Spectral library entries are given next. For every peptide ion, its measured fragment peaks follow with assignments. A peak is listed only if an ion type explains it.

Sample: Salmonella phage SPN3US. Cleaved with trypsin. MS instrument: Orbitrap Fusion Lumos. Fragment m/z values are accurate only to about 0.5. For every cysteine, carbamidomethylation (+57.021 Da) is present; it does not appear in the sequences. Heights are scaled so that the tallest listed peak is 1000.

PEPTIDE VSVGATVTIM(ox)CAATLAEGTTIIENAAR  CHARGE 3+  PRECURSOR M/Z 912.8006
187.1[539](b2) 343.2[297](b4) 414.1[299](b5 or y4-NH3) 431.2[481](y4) 497.2[466](b6-H2O) 542.3[288](y5-H2O) 560.2[458](y5) 614.4[593](b7) 673.3[1000](y6) 674.3[489](y6 iso1)
730.9[473](y14 2+) 786.5[823](y7) 787.4[443](y7 iso1) 887.4[600](y8) 988.5[312](y9) 1045.5[814](y10) 1245.6[302](y12)
Probability correct: 0.99

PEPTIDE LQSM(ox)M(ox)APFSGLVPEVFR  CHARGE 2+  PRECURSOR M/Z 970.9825
120.1[303](immonium F) 175.2[296](y1) 242.1[213](b2) 322.2[147](y2) 403.2[156](y3-H2O) 421.3[133](y3) 458.2[143](b4-H2O) 630.4[155](y5-NH3) 647.3[1000](y5) 648.4[153](y5 iso1)
746.4[296](y6) 916.5[199](y8) 1003.5[142](y9) 1150.6[144](y10) 1247.6[695](y11) 1248.6[146](y11 iso1)
Probability correct: 0.99

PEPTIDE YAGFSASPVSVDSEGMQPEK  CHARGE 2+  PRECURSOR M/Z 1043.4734
120.2[406](immonium F) 129.1[726](y1-H2O) 147.2[639](y1) 207.2[347](a2) 235.2[578](b2) 292.2[929](b3) 373.3[1000](y3) 501.3[510](y4) 689.4[710](y6) 818.4[358](y7)
905.5[598](y8) 1020.4[309](y9) 1034.7[569](p-H2O 2+) 1206.4[330](y11) 1402.7[283](y13)
Probability correct: 0.99

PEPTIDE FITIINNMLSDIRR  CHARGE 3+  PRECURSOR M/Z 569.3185
120.2[164](immonium F) 175.2[27](y1) 233.2[311](a2) 261.2[73](b2) 344.3[28](b3-H2O) 362.3[26](b3) 444.4[42](y3) 559.9[91](y9 2+) 563.4[21](p-H2O 3+) 616.5[255](y10 2+)
646.5[10](y5) 673.0[146](y11 2+) 714.4[20](y12-H2O 2+) 723.5[1000](y12 2+) 780.0[61](y13 2+)
Probability correct: 0.99

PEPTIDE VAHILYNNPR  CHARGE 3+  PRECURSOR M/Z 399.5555
110.3[709](immonium H) 136.3[1000](immonium Y) 143.3[129](a2) 171.3[273](b2) 175.2[657](y1) 211.3[169](b4 2+) 255.3[249](y2-NH3) 272.3[732](y2) 308.3[820](b3) 369.3[147](y3-NH3)
386.3[252](y3) 393.4[138](a4) 421.4[403](b4) 500.3[441](y4) 534.4[334](b5) 646.3[179](y5-NH3) 663.4[133](y5) 697.4[128](b6)
Probability correct: 0.99

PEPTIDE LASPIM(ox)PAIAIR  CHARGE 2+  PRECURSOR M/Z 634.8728
157.1[223](a2 or y1-H2O) 175.2[123](y1) 185.2[357](b2) 270.2[113](y2-H2O) 272.2[115](b3) 359.3[93](y3) 394.3[114](y7 2+) 499.4[679](y9 2+) 542.9[382](y10 2+) 626.1[100](p-H2O 2+)
640.5[1000](y6) 641.5[95](y6 iso1) 787.4[344](y7) 797.4[134](b8) 900.6[135](y8) 910.5[69](b9) 997.6[214](y9) 1084.6[68](y10)
Probability correct: 0.99